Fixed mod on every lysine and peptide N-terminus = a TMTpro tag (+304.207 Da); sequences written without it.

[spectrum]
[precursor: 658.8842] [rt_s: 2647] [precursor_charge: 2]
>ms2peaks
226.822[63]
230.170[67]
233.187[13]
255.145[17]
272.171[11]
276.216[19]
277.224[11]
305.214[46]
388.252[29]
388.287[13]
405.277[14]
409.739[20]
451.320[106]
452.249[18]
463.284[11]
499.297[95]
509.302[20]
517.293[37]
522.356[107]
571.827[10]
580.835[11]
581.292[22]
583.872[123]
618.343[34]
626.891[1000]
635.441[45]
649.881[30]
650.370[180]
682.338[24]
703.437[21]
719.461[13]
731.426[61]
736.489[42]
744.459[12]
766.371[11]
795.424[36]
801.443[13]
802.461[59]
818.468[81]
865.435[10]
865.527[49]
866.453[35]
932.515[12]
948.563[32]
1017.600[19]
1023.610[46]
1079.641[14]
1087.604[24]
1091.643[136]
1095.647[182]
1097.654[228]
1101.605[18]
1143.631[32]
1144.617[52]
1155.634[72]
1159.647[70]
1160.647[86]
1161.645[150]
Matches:
* RLEDNLPR: probable
Elemental formula: C50[13C]7H98N16[15N]2O17
Share of listed intensity explained: 14%
Backbone bonds with an ion: 5 of 7
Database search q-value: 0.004
Measured neutral mass: 1315.754 Da
Residues the ladder does not order: R1-E3
What each peak is:
  255.145 y2-NH3
  272.171 y2
  305.214 tag ion
  409.739 b4²⁺
  499.297 y4
  571.827 b7²⁺
  649.881 parent-H2O²⁺
  650.370 parent-NH3²⁺
  703.437 b3
  801.443 b4-NH3
  818.468 b4
  932.515 b5

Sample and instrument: Protease used: trypsin. Acquisition was done on Orbitrap Fusion Lumos.